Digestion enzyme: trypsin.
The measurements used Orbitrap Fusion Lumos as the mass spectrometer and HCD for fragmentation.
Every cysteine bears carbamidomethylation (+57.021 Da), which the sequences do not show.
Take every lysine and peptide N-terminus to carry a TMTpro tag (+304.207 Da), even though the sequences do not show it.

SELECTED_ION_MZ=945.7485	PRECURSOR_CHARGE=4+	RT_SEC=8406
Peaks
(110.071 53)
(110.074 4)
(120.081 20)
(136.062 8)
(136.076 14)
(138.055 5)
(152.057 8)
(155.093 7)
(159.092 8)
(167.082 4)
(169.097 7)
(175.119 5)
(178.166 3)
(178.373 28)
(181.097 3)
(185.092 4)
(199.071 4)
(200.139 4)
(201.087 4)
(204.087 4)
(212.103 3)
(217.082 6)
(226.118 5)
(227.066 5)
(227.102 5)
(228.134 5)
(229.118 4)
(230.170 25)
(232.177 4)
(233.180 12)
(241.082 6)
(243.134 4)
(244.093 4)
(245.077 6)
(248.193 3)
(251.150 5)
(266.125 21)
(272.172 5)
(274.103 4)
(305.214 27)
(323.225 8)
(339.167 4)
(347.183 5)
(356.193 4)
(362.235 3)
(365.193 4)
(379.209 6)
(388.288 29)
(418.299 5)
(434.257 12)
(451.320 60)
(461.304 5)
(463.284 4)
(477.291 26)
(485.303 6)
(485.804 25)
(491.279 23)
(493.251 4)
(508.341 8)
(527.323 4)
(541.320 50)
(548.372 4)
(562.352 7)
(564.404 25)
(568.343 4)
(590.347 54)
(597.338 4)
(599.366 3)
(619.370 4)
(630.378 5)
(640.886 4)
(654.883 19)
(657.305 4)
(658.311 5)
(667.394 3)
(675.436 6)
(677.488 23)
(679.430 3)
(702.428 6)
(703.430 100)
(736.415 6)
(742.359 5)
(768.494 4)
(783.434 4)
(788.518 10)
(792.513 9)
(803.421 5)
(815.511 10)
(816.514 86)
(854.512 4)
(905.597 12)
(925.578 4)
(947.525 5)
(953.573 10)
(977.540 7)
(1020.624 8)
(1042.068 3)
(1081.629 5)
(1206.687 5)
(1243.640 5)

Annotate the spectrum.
[(703.430, "b4"), (816.514, "b5"), (451.320, "y1"), (590.347, "b3"), (110.071, "imm(H)"), (541.320, "b7^2"), (305.214, "tag ion"), (477.291, "b6^2"), (564.404, "y2"), (491.279, "b2"), (677.488, "y3"), (266.125, "HQ internal"), (654.883, "b9^2"), (136.076, "imm(Y)"), (905.597, "y5"), (953.573, "b6"), (788.518, "a5"), (792.513, "y4"), (1020.624, "y6"), (977.540, "y12-98^2"), (562.352, "a3"), (736.415, "b10^2"), (379.209, "IHQ internal"), (675.436, "a4"), (1081.629, "b7"), (228.134, "QV internal"), (1206.687, "y8"), (251.150, "IH internal"), (854.512, "y10-98^2"), (925.578, "a6"), (229.118, "EV internal"), (619.370, "KAD internal"), (493.251, "HQVQ internal"), (356.193, "QVQ internal"), (463.284, "a2"), (365.193, "HQV internal"), (200.139, "QV-28 internal"), (362.235, "b1"), (1042.068, "y13-98^2")]

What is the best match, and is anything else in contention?
#1 GEVLIHQVQYQEMDS(ph)KADDLDLLK (very strong)

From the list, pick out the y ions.
y1, y2, y3, y4, y5, y6 and y8.